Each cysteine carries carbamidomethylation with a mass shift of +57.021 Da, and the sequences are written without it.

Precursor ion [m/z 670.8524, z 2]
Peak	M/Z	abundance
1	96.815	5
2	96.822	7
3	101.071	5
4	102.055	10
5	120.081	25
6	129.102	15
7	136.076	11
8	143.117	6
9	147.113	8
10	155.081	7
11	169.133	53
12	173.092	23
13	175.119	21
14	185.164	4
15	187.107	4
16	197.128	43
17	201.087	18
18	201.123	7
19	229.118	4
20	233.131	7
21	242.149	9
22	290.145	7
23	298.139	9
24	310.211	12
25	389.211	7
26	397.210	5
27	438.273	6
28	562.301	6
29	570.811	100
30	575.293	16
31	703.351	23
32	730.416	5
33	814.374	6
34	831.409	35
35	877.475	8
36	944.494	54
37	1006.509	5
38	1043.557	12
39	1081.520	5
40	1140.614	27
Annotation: Imm-Q = 101.07 | Imm-E = 102.06 | internal-PV-CO = 169.13 | a2 = 173.09 | y1 = 175.12 | internal-PV = 197.13 | b2 = 201.09 | internal-LQ = 242.15 | y2 = 290.15 | b3 = 298.14 | internal-PVL = 310.21 | y3 = 389.21 | b4 = 397.21 | internal-PVLQ = 438.27 | y9-NH3^2+ = 562.30 | y9^2+ = 570.81 | y4 = 575.29 | y5 = 703.35 | y6 = 831.41 | y7 = 944.49 | y8 = 1043.56 | y9 = 1140.61
Peptide matches:
- AEPVLQQWVDR (very strong)
Mods: none | Theoretical neutral mass: 1339.6884 Da | Precursor error: +1.3 ppm | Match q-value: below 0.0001 | Measured neutral mass: 1339.690 Da

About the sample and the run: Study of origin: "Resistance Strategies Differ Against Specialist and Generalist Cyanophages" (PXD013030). Conditions of this sample: organism: Synechococcus; treatment: cyanophage infection. Proteolysis: trypsin. Peptides were fragmented with HCD and the spectra were recorded on Q Exactive.